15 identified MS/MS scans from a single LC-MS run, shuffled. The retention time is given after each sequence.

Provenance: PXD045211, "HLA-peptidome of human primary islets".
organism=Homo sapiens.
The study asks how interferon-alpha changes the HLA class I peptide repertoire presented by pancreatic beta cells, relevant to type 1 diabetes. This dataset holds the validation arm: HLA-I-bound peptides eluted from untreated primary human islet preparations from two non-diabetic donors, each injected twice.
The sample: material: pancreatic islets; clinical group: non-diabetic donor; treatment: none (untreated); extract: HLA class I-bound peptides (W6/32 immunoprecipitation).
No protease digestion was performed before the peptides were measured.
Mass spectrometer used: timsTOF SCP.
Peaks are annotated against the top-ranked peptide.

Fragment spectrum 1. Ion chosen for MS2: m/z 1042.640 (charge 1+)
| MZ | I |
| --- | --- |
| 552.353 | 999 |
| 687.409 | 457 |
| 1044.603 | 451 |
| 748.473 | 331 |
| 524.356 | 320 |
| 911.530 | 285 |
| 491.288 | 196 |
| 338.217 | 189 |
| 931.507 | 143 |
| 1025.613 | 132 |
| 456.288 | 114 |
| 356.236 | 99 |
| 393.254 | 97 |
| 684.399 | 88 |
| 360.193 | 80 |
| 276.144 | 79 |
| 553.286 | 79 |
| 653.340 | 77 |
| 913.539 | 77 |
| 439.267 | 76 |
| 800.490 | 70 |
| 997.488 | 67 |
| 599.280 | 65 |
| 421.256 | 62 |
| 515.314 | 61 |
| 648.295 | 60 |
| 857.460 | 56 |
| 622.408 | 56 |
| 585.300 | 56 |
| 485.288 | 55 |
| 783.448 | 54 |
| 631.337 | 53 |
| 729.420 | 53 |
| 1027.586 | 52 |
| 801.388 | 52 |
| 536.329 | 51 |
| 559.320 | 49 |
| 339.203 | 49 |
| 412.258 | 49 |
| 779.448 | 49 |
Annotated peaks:
  491.288 y4
  687.409 y6
  800.490 y7
  356.236 b3
  552.353 b5
  748.473 b7
  911.530 b8
  524.356 a5
  1025.613 parent-NH3
  360.193 int PVY
  393.254 int PVPV
Ranked matches:
- KNLPVPVYL	99%
RT (min): 51.0

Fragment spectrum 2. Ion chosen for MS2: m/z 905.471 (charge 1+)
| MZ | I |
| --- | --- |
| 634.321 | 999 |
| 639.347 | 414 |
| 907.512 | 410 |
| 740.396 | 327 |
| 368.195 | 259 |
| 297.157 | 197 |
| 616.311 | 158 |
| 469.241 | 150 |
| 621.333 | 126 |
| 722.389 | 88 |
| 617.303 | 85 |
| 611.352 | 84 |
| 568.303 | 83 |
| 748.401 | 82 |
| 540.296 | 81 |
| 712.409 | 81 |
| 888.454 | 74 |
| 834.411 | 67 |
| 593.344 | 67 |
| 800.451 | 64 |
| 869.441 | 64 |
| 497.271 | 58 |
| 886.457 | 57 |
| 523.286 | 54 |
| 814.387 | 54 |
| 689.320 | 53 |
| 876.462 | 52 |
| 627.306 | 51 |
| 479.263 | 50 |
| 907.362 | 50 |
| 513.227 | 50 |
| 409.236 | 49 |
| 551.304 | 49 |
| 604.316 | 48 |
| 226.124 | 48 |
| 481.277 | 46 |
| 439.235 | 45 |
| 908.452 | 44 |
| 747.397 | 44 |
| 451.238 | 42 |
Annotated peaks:
  634.321 y6
  747.397 y7
  834.411 y8
  497.271 b5
  568.303 b6
  639.347 b7
  740.396 b8
  616.311 y6-H2O
  617.303 y6-NH3
  479.263 b5-H2O
  621.333 b7-H2O
  722.389 b8-H2O
  611.352 a7
  888.454 parent-NH3
  297.157 int PQA
  368.195 int PQAA
  469.241 int PQAAT
Ranked matches:
- ASLPQAATF	99%
RT (min): 43.9

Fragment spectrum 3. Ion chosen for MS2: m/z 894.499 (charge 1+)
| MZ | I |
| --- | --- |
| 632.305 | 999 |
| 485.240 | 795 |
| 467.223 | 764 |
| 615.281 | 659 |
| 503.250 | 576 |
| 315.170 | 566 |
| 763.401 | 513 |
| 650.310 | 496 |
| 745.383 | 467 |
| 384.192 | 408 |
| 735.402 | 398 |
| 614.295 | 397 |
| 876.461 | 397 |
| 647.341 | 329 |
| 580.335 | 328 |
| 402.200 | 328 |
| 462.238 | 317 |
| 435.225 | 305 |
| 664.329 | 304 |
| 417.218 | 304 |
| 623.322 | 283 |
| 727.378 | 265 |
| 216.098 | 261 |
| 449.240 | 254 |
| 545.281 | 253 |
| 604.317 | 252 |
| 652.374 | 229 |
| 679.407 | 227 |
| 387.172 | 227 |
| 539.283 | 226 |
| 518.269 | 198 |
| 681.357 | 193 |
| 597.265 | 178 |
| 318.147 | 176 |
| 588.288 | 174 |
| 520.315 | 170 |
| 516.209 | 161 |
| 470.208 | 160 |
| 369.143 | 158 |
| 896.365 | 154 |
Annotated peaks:
  580.335 y5
  679.407 y6
  216.098 b2
  315.170 b3
  402.200 b4
  503.250 b5
  650.310 b6
  763.401 b7
  384.192 b4-H2O
  485.240 b5-H2O
  632.305 b6-H2O
  745.383 b7-H2O
  735.402 a7
  435.225 int VSTF
  449.240 int STFL
Ranked matches:
- SQVSTFLI	99%
RT (min): 59.6

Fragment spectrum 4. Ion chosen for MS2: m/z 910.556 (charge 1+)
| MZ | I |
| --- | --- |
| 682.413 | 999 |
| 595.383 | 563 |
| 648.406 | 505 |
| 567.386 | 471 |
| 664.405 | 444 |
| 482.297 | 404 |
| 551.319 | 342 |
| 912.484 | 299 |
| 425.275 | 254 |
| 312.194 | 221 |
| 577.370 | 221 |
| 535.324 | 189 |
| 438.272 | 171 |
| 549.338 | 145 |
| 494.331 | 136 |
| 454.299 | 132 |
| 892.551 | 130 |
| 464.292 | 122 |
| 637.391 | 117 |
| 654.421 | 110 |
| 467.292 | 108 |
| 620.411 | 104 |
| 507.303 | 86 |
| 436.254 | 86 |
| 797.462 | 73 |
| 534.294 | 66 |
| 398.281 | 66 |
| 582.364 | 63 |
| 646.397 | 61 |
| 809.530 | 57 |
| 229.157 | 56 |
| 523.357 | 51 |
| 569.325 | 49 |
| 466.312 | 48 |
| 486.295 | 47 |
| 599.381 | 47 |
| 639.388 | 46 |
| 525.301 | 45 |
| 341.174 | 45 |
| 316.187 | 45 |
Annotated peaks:
  229.157 y2
  316.187 y3
  486.295 y5
  599.381 y6
  809.530 y8
  312.194 b3
  425.275 b4
  482.297 b5
  595.383 b6
  682.413 b7
  464.292 b5-H2O
  577.370 b6-H2O
  664.405 b7-H2O
  454.299 a5
  567.386 a6
  654.421 a7
  892.551 parent-H2O
  494.331 int PLLGL
Ranked matches:
- TPLLGLSPL	99%
RT (min): 67.2

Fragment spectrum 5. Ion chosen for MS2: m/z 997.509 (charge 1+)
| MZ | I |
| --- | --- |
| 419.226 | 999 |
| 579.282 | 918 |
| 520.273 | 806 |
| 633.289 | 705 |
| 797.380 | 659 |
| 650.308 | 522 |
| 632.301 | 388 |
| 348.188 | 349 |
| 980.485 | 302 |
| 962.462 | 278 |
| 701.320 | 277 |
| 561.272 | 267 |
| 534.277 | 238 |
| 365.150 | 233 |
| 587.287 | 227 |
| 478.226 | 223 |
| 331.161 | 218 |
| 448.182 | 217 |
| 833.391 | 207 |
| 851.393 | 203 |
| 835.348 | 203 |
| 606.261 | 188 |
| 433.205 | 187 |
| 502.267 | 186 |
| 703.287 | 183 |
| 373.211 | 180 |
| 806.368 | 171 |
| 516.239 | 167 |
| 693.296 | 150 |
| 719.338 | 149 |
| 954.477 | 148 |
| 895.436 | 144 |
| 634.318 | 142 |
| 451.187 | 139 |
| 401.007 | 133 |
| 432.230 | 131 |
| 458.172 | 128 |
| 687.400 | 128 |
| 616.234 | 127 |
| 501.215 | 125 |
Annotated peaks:
  348.188 y3
  419.226 y4
  520.273 y5
  634.318 y6
  797.380 y7
  478.226 b4
  579.282 b5
  650.308 b6
  851.393 b8
  502.267 y5-H2O
  561.272 b5-H2O
  632.301 b6-H2O
  633.289 b6-NH3
  719.338 b7-H2O
  833.391 b8-H2O
  980.485 parent-NH3
  365.150 int SYN
Ranked matches:
- LSYNTASNK	99%
RT (min): 12.2

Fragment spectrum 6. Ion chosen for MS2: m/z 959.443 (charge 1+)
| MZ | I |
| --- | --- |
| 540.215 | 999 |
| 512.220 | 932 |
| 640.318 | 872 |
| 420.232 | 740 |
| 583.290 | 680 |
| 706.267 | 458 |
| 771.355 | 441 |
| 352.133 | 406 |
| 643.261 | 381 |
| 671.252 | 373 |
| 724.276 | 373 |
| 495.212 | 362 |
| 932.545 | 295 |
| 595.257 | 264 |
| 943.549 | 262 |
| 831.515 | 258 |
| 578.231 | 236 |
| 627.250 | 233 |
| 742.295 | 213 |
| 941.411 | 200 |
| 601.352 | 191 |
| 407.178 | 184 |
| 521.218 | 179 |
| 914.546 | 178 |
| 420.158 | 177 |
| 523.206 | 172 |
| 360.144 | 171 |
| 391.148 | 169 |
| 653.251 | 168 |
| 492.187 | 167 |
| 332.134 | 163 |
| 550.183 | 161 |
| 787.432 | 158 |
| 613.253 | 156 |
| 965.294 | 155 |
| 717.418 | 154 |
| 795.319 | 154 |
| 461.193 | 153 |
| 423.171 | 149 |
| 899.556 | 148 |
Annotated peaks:
  420.232 y4
  583.290 y5
  640.318 y6
  771.355 y7
  540.215 b5
  671.252 b6
  742.295 b7
  653.251 b6-H2O
  724.276 b7-H2O
  795.319 b8-H2O
  512.220 a5
  643.261 a6
  941.411 parent-H2O
  352.133 int MGY
  423.171 int GYMA
Ranked matches:
- STMGYMAAK	99%
RT (min): 19.4

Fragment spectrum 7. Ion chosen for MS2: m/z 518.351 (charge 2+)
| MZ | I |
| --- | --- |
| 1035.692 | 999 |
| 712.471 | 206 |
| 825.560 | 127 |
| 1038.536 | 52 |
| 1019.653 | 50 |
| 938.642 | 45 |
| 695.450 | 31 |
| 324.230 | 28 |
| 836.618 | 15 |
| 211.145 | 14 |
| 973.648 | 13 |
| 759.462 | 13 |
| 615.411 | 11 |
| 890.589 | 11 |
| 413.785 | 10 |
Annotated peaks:
  712.471 y6
  825.560 y7
  938.642 y8
  211.145 b2
  324.230 b3
  695.450 y6-NH3
  1035.692 parent
Ranked matches:
- PLLPKVLQK	90%
- PIIPKLLEL	10%
RT (min): 58.3

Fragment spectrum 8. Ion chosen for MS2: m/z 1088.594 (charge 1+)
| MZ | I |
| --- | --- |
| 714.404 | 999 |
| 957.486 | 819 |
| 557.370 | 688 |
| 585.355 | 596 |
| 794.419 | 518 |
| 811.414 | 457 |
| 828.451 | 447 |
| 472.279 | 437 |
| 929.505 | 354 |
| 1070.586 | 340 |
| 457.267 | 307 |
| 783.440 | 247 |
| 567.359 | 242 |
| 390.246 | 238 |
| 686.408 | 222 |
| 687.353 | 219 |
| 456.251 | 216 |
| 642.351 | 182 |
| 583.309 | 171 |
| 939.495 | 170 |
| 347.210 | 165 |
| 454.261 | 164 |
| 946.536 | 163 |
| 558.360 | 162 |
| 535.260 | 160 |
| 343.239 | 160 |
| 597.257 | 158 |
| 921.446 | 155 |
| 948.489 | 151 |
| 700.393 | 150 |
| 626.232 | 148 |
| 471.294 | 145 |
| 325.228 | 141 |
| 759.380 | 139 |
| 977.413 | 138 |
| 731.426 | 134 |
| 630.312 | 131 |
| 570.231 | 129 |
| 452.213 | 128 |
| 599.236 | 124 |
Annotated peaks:
  343.239 b3
  472.279 b4
  585.355 b5
  714.404 b6
  828.451 b7
  957.486 b8
  454.261 b4-H2O
  567.359 b5-H2O
  811.414 b7-NH3
  939.495 b8-H2O
  557.370 a5
  686.408 a6
  929.505 a8
  1070.586 parent-H2O
  457.267 int LTEL
Ranked matches:
- KLTELENEL	99%
RT (min): 38.8

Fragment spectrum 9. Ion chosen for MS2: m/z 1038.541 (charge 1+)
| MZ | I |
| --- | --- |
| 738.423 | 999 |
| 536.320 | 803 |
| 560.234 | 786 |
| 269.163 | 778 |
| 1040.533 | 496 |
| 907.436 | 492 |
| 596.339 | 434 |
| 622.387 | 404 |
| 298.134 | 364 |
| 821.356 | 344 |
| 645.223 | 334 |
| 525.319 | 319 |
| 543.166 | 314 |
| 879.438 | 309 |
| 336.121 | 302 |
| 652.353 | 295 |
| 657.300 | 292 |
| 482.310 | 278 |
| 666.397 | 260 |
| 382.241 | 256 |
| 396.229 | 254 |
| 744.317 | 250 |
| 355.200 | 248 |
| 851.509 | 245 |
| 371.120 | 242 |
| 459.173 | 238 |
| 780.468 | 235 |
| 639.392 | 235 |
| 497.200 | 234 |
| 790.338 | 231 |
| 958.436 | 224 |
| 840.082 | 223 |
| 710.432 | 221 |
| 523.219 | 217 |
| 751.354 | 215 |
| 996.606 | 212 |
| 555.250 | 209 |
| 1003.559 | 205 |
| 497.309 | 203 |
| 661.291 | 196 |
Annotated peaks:
  269.163 y2
  382.241 y3
  536.320 y5
  560.234 b5
  657.300 b6
  907.436 b8
  879.438 a8
  336.121 int YDG
Ranked matches:
- [Gln->pyro-Glu]-QIYDGPIHL	99%
RT (min): 62.6

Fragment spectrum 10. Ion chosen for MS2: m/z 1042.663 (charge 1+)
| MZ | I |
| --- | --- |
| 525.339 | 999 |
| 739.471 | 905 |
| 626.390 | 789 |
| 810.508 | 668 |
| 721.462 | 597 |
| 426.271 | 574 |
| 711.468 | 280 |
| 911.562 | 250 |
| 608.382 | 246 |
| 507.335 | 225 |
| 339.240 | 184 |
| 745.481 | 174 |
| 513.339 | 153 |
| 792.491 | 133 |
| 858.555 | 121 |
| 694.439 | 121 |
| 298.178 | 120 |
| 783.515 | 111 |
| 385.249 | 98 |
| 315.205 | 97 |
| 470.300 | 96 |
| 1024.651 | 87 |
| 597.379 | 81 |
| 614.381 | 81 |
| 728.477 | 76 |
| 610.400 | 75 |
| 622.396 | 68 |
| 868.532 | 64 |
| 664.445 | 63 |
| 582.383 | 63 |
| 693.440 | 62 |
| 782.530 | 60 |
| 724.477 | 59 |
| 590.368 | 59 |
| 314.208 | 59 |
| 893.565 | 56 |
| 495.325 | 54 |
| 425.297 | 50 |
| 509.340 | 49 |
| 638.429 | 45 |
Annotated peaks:
  745.481 y7
  298.178 b3
  426.271 b4
  525.339 b5
  626.390 b6
  739.471 b7
  810.508 b8
  911.562 b9
  608.382 b6-H2O
  721.462 b7-H2O
  792.491 b8-H2O
  711.468 a7
  314.208 int VTL
  339.240 int PIK
  385.249 int VTLA
Ranked matches:
- SPIKVTLATL	99%
RT (min): 48.5

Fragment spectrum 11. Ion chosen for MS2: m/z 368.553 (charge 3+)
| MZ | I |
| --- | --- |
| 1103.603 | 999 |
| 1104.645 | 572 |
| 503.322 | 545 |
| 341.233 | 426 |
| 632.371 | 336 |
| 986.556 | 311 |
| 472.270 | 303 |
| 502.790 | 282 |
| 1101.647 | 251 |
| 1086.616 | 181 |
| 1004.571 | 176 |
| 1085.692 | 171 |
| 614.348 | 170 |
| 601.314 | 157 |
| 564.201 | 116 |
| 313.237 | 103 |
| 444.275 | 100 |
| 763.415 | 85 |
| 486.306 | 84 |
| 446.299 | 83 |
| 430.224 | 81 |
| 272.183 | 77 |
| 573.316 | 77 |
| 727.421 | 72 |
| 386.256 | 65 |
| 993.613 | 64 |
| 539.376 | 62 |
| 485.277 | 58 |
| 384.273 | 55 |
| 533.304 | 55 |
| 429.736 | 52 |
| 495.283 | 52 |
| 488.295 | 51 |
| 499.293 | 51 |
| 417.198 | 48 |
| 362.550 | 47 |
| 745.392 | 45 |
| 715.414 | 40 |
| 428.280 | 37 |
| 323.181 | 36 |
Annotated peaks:
  632.371 y5
  763.415 y6
  341.233 b3
  472.270 b4
  601.314 b5
  429.736 b7^2+
  986.556 b8
  384.273 y3-H2O
  486.306 y4-NH3
  313.237 a3
  444.275 a4
  573.316 a5
  362.550 parent-H2O^3+
  386.256 int TRK
Ranked matches:
- RLAMETRKV	99%
RT (min): 9.2

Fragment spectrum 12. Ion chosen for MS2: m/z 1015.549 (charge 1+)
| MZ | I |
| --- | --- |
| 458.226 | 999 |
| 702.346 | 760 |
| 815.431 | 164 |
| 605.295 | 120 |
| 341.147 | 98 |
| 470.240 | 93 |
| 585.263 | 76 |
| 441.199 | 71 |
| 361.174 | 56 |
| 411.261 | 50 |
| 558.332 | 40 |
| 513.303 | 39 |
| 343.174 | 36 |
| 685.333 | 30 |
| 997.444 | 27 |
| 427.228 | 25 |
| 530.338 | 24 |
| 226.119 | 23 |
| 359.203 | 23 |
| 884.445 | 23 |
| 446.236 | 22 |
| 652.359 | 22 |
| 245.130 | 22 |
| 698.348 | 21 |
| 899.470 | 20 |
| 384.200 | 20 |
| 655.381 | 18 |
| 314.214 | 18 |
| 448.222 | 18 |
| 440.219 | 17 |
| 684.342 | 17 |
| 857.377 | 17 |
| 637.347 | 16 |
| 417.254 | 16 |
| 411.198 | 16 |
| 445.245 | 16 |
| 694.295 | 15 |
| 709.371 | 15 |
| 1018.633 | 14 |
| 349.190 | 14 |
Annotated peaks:
  361.174 y3
  458.226 y4
  605.295 y5
  702.346 y6
  815.431 y7
  314.214 b3
  411.261 b4
  558.332 b5
  655.381 b6
  440.219 y4-H2O
  441.199 y4-NH3
  684.342 y6-H2O
  685.333 y6-NH3
  530.338 a5
  226.119 int PQ
  245.130 int PF
  341.147 int PQD
  470.240 int PFPQ
  585.263 int PFPQD
Ranked matches:
- SLLPFPQDV	99%
RT (min): 65.8

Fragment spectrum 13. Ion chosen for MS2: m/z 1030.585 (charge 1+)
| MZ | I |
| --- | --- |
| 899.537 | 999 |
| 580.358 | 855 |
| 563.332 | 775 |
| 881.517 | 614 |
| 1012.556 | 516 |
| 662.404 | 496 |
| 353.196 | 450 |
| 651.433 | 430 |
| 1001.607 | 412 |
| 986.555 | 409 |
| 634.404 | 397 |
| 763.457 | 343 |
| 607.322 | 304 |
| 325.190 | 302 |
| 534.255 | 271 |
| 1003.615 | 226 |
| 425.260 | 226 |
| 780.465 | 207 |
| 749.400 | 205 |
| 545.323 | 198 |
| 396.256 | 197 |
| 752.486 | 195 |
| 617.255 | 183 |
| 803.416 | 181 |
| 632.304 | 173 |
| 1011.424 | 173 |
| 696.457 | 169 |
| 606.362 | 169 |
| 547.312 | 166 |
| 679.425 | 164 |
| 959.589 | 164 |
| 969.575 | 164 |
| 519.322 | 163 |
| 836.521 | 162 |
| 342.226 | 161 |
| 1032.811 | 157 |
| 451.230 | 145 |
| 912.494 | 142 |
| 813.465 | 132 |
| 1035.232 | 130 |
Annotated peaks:
  451.230 y4
  607.322 y5
  325.190 b3
  580.358 b5
  679.425 b6
  780.465 b7
  881.517 b8
  803.416 y7-NH3
  563.332 b5-NH3
  662.404 b6-NH3
  763.457 b7-NH3
  651.433 a6
  752.486 a7
  1012.556 parent-H2O
Ranked matches:
- PINVRVTTM	99%
RT (min): 23.9

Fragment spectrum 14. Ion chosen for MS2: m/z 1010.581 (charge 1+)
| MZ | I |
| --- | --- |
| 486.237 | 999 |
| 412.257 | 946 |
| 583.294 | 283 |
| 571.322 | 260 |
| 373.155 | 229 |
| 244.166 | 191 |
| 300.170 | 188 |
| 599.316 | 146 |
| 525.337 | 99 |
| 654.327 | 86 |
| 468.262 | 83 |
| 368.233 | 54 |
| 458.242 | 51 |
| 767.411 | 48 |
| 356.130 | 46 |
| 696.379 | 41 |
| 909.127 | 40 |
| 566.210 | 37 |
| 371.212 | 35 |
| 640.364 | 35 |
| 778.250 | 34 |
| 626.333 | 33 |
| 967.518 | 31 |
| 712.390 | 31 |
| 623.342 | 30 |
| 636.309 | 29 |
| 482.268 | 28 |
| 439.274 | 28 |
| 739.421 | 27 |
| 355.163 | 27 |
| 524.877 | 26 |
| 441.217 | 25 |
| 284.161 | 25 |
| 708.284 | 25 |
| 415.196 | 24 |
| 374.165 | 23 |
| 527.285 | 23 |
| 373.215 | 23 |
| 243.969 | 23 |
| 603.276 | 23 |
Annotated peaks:
  244.166 y2
  412.257 y4
  525.337 y5
  640.364 y6
  300.170 b2
  371.212 b3
  486.237 b4
  599.316 b5
  696.379 b6
  767.411 b7
  623.342 y6-NH3
  458.242 a4
  571.322 a5
  739.421 a7
  373.155 int WAD
  374.165 int WAD 13C
Ranked matches:
- IWADIPAPK	99%
RT (min): 34.2

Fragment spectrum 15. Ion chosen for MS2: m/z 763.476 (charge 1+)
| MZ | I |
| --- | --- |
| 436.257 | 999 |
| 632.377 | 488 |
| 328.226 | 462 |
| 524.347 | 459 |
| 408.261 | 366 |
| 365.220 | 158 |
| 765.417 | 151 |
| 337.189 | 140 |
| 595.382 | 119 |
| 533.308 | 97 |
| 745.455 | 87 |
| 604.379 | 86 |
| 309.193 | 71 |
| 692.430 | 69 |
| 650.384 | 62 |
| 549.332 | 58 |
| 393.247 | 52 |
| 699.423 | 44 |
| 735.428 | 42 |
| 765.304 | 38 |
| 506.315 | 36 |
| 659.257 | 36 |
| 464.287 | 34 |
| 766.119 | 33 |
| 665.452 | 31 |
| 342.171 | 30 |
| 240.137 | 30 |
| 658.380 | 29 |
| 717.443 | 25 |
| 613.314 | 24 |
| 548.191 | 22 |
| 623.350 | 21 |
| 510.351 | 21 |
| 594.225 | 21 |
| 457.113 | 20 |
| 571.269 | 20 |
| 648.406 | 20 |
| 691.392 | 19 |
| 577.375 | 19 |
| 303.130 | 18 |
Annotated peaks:
  328.226 y3
  524.347 y5
  595.382 y6
  692.430 y7
  240.137 b3
  337.189 b4
  436.257 b5
  533.308 b6
  632.377 b7
  309.193 a4
  408.261 a5
  604.379 a7
  745.455 parent-H2O
  365.220 int PAPV
  393.247 int PVPV
Ranked matches:
- APAPVPVL	99%
RT (min): 50.3